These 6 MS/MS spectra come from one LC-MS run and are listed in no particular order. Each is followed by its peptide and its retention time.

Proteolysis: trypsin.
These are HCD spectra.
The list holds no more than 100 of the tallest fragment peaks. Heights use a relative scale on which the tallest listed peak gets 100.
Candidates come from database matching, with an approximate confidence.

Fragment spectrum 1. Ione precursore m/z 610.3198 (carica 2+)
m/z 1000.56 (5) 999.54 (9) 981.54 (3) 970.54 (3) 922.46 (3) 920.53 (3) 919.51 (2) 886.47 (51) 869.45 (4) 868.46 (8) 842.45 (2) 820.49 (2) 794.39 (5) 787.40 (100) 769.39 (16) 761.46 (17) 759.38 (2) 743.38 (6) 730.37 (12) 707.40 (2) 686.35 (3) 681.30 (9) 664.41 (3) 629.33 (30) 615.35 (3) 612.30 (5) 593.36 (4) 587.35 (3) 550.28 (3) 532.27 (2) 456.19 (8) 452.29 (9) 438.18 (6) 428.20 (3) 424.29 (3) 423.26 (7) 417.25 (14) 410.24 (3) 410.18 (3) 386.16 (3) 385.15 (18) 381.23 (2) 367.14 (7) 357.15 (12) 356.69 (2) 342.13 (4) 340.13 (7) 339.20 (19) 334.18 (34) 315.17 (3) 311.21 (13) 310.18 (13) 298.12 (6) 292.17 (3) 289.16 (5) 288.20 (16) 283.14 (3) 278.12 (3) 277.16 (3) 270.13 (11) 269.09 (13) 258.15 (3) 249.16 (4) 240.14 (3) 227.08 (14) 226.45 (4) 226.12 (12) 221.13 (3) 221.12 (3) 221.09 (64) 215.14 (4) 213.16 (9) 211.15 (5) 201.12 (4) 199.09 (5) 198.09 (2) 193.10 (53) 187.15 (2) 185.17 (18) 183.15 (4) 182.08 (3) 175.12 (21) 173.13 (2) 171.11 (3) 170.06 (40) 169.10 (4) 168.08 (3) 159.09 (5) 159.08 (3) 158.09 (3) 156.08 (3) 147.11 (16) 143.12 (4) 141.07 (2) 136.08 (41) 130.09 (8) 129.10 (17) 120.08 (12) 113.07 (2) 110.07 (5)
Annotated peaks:
ion	m/z
y1 +R	175.12
y2 +L	288.20
y3 +E	417.25
y4 +D	532.27
y5 +P	629.33
y5++	315.17
y6 +T	730.37
y7 +G	787.40
y8 +V	886.47
b2 +GY	221.09
b3 +L	334.18
y1-NH3	158.09
y5-NH3	612.30
y6-H2O++	356.69
y7-H2O	769.39
y8-H2O	868.46
y9-H2O	981.54
a2	193.10
internal GT-H2O	141.07
internal GT	159.08
internal LV-CO	185.17
internal LV	213.16
internal VGT-H2O	240.14
internal YL-CO	249.16
internal VGT	258.15
internal YL	277.16
internal PDE	342.13
imm. Y	136.08
Best candidate: GYLVGTPDELR
Match probability: 99%
Recorded at 41.6 min

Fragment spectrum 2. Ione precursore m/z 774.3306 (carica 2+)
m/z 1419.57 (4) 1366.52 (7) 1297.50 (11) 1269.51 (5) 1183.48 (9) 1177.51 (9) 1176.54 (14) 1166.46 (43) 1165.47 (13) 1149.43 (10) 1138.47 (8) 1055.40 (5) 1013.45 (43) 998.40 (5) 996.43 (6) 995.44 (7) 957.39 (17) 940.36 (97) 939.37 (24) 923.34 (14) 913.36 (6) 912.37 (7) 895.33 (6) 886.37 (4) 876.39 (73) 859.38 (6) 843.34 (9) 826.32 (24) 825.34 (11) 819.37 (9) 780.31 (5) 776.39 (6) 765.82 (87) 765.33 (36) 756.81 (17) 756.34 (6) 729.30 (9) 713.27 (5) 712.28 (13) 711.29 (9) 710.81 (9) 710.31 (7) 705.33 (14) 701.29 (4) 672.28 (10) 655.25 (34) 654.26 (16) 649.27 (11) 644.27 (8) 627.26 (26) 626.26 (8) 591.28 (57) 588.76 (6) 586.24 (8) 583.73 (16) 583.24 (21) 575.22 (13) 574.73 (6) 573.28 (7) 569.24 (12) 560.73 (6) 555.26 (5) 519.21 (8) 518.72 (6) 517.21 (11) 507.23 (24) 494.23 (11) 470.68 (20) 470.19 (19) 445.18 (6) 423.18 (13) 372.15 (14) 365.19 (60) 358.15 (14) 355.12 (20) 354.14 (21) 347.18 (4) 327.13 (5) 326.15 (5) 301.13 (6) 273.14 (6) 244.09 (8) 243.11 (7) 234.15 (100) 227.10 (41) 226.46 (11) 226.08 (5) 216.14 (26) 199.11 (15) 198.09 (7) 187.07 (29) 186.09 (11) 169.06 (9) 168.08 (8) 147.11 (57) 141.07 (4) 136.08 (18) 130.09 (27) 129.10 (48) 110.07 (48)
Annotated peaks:
ion	m/z
y1 +K	147.11
y2 +S	234.15
y3 +M	365.19
y4 +E	494.23
y5 +P	591.28
y6 +N	705.33
y7 +N	819.37
y8 +G	876.39
y9 +H	1013.45
y9++	507.23
y10++ +Y	588.76
y13++ +GGE	710.31
b2 +QG	186.09
b3 +G	243.11
b4 +E	372.15
b6 +YH	672.28
b7 +G	729.30
b8 +N	843.34
b9 +N	957.39
b11 +PE	1183.48
b13++ +MS	701.29
y1-H2O	129.10
y1-NH3	130.09
y2-H2O	216.14
y3-H2O	347.18
y5-H2O	573.28
y9-H2O	995.44
y9-NH3	996.43
y11-H2O++	644.27
b2-H2O	168.08
b2-NH3	169.06
b3-NH3	226.08
b4-H2O	354.14
b4-NH3	355.12
b5-H2O	517.21
b6-H2O	654.26
b6-NH3	655.25
b7-H2O	711.29
b7-NH3	712.28
b8-H2O	825.34
b8-NH3	826.32
b9-H2O	939.37
b9-NH3	940.36
b9-H2O++	470.19
b9-NH3++	470.68
b10-H2O++	518.72
b10-NH3++	519.21
b11-H2O	1165.47
b11-NH3	1166.46
b11-H2O++	583.24
b11-NH3++	583.73
b12-NH3	1297.50
precursor-H2O++	765.33
precursor-NH3++	765.82
internal GE	187.07
internal PE-CO	199.11
internal PE	227.10
internal GGE	244.09
internal YH-CO	273.14
internal YH	301.13
internal NNP	326.15
internal PEM	358.15
internal HGNN	423.18
internal PEMS	445.18
imm. H	110.07
imm. Y	136.08
y13++ 13C	710.81
Best candidate: QGGEYHGNNPEMSK
Match probability: 99%
Recorded at 9.9 min

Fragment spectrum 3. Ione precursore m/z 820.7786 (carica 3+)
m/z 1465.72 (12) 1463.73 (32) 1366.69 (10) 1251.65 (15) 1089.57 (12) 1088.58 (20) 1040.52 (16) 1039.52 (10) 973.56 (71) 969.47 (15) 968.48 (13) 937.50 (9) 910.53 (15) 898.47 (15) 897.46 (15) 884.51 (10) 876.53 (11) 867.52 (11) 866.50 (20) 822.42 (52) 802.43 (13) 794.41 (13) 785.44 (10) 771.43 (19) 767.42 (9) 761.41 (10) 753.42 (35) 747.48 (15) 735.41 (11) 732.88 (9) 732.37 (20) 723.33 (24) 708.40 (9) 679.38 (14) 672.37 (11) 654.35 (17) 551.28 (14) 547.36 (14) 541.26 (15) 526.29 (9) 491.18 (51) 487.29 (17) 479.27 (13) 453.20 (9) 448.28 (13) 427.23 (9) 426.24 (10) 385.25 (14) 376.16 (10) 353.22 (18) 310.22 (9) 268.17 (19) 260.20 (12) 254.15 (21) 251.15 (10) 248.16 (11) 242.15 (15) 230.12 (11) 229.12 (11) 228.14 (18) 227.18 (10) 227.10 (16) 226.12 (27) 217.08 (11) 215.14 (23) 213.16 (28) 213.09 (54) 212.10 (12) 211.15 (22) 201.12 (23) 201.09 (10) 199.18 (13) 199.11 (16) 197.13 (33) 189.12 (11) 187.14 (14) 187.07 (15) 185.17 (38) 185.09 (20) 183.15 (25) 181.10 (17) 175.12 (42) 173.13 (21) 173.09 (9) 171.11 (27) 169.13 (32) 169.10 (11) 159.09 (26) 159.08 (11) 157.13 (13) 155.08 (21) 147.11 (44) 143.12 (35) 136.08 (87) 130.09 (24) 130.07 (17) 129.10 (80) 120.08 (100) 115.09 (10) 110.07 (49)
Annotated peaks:
ion	m/z
y1 +K	147.11
y2 +T	248.16
y4 +SL	448.28
y5 +V	547.36
y9	973.56
y9++	487.29
y10 +D	1088.58
y11 +Y	1251.65
y12 +D	1366.69
y13 +P	1463.73
y13++	732.37
b2 +VL	213.16
b8	771.43
b9 +I	884.51
y1-H2O	129.10
y1-NH3	130.09
b8-H2O	753.42
b9-H2O	866.50
a2	185.17
internal TAG-H2O	212.10
internal TAG	230.12
internal PDY	376.16
internal GTII	385.25
internal PDYD	491.18
internal PETVV	526.29
imm. Y	136.08
Best candidate: VLLDTAGTIIPDYDPETVVSLTK
Match probability: 99%
Recorded at 79.4 min

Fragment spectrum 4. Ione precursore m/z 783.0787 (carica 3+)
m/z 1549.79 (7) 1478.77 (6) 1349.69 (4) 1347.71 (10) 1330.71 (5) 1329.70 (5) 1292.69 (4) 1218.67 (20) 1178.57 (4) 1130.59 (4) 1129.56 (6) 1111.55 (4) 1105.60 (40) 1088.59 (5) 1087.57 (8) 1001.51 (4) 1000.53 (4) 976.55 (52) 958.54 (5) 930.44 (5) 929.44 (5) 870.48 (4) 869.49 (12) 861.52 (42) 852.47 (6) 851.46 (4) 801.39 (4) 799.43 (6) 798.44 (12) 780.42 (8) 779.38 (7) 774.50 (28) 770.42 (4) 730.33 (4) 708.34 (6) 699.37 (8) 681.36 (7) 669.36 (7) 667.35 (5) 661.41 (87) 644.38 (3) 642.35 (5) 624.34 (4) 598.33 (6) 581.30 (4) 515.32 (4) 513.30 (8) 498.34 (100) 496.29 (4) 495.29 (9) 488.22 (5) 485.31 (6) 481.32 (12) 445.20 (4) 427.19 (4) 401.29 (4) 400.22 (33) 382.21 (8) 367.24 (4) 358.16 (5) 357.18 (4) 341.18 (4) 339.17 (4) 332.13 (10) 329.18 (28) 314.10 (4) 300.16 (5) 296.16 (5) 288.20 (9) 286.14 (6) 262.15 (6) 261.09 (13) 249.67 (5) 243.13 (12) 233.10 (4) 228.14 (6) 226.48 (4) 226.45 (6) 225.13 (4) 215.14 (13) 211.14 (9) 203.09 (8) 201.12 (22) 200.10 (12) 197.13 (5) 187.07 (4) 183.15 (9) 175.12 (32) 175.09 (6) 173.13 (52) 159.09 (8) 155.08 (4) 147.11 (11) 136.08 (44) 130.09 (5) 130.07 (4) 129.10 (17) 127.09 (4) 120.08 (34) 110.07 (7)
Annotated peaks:
ion	m/z
y1 +R	175.12
y2 +L	288.20
y3 +L	401.29
y4 +P	498.34
y4++	249.67
y5 +Y	661.41
y6 +L	774.50
y7 +S	861.52
y8 +D	976.55
y9 +E	1105.60
y10 +L	1218.67
y11 +E	1347.71
y12 +M	1478.77
y13 +A	1549.79
y20++	1130.59
b2 +SI	201.12
b3 +Q	329.18
b4 +A	400.22
b5 +L	513.30
b6 +E	642.35
b7 +G	699.37
b8 +V	798.44
b9 +A	869.49
b10 +M	1000.53
b11 +E	1129.56
y4-NH3	481.32
y5-NH3	644.38
y8-H2O	958.54
y9-H2O	1087.57
y11-H2O	1329.70
y11-NH3	1330.71
y18-NH3++	1001.51
b4-H2O	382.21
b5-H2O	495.29
b6-H2O	624.34
b7-H2O	681.36
b8-H2O	780.42
b9-H2O	851.46
b11-H2O	1111.55
a2	173.13
a5	485.31
internal AM-CO	175.09
internal PL-CO	183.15
internal EG	187.07
internal QA	200.10
internal AM	203.09
internal PL	211.14
internal LE-CO	215.14
internal LE-H2O	225.13
internal GVA	228.14
internal ME-CO	233.10
internal LE	243.13
internal ME	261.09
internal EGV	286.14
internal LEG	300.16
internal AME	332.13
internal EGVA	357.18
internal LED	358.16
imm. Y	136.08
Best candidate: SIQALEGVAMELEDSLYPLLR
Match probability: 85%
Lower-ranked matches: SLQALEGVAMELEDSLYPLLR - 15%
The I/L forms fit the peaks equally well.
Recorded at 87.3 min

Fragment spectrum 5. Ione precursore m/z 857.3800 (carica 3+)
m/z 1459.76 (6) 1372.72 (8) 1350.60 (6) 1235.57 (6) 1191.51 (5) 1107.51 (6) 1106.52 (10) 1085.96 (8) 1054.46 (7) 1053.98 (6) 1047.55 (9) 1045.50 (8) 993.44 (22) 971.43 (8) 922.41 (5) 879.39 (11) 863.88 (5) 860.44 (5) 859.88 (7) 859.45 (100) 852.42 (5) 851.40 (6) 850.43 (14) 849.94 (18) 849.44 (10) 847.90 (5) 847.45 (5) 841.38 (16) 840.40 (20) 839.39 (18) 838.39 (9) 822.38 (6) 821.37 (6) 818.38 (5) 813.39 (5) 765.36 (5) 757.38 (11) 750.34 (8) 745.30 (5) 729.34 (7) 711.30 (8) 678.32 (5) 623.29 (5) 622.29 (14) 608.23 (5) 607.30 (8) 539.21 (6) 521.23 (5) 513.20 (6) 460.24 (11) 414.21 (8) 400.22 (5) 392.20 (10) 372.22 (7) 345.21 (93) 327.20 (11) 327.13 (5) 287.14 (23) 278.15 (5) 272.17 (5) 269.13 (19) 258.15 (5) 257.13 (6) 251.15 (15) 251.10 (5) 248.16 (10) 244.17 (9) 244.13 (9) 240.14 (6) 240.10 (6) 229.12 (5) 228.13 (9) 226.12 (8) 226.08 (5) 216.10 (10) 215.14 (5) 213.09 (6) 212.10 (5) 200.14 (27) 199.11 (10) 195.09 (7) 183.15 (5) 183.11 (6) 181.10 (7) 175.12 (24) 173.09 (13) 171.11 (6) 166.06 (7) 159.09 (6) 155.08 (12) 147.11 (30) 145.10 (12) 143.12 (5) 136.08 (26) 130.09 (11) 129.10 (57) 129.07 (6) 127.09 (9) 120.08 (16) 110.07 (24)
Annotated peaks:
ion	m/z
y1 +K	147.11
y2 +M	278.15
y3 +N	392.20
y4 +E	521.23
y5 +T	622.29
y6 +Q	750.34
y7 +E	879.39
y8 +N	993.44
y9 +I	1106.52
y10 +E	1235.57
y11 +D	1350.60
y14++ +KTM(+15.99)	863.88
y18++	1085.96
b2 +AT	173.09
b3 +N	287.14
b4 +I	400.22
b7 +DDV	729.34
y1-H2O	129.10
y1-NH3	130.09
b2-H2O	155.08
b3-H2O	269.13
a2	145.10
a4	372.22
Best candidate: ATNIDDVDKTM(+15.99)DEINEQTENMK
Match probability: 99%
Recorded at 37.3 min

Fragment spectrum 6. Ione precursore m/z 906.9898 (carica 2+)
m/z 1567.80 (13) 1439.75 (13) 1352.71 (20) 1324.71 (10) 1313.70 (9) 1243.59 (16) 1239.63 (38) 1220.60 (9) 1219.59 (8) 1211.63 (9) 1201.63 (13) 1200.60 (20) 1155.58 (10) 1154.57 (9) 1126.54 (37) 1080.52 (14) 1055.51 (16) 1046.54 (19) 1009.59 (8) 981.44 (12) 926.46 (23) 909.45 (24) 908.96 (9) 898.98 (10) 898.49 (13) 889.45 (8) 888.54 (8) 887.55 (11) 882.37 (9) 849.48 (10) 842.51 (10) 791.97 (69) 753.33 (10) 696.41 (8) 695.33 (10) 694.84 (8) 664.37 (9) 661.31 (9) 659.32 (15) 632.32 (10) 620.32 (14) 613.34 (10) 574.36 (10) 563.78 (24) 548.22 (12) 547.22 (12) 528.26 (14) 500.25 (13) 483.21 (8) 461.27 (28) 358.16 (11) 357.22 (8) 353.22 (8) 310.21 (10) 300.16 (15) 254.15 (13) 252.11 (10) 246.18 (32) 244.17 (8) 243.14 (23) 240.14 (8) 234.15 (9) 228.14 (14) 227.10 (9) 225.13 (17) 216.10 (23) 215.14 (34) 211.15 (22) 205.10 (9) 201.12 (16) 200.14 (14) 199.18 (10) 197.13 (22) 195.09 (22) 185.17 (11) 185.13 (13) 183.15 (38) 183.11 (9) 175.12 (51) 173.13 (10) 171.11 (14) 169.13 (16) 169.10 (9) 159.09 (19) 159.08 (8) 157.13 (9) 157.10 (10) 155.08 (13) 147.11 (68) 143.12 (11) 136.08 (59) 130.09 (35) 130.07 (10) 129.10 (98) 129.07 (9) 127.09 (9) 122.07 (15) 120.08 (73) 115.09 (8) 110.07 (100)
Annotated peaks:
ion	m/z
y1 +K	147.11
y2 +V	246.18
y4 +SQ	461.27
y5 +L	574.36
y14++	791.97
y15++ +D	849.48
b4	500.25
b5 +L	613.34
b8 +PTD	926.46
b9 +E	1055.51
b9++	528.26
b10 +A	1126.54
b10++	563.78
b11 +L	1239.63
b11++	620.32
b12 +L	1352.71
b13 +S	1439.75
b14 +Q	1567.80
y1-H2O	129.10
y1-NH3	130.09
y3-NH3	357.22
a11	1211.63
precursor-NH3++	898.49
Best candidate: DDLRLPTDEALLSQVK
Match probability: 99%
Recorded at 57.7 min